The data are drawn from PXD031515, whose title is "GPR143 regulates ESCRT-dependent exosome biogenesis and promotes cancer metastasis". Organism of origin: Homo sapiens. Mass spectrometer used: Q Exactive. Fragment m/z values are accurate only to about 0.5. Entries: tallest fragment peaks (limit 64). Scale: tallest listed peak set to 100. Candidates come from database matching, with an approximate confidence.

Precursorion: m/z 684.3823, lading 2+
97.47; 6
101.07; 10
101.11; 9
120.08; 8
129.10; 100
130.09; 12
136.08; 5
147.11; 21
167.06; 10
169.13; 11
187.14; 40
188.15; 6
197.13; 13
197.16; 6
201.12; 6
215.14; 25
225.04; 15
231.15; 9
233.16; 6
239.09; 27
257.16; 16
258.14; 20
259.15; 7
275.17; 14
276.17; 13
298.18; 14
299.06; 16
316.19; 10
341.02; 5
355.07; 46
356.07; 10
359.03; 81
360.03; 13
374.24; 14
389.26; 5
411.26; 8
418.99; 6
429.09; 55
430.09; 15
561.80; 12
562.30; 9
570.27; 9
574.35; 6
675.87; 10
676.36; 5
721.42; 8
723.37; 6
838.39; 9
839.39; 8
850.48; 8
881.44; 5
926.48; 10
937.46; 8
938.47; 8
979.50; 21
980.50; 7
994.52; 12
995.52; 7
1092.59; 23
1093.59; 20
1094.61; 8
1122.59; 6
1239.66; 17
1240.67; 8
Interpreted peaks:
| m/z | ion |
|---|---|
| 101.07 | a1 |
| 129.10 | y1-H2O |
| 147.11 | y1 |
| 225.04 | b2-NH3 |
| 257.16 | y2-H2O |
| 258.14 | y2-NH3 |
| 275.17 | y2 |
| 316.19 | y5^2 |
| 389.26 | b3 |
| 838.39 | b7 |
| 937.46 | b8 |
| 979.50 | y8 |
| 980.50 | y8+i |
| 1239.66 | y10 |
| 1240.67 | y10+i |
Possible identities:
  QIM[+15.9949]PNHTVRKK (prob. 95%)
Formula: C58H102N20O16S | Mass error: -0.2 ppm | Cleavages seen: 7 of 10 | Order not fixed by the main ion series: I2-M3, P4-H6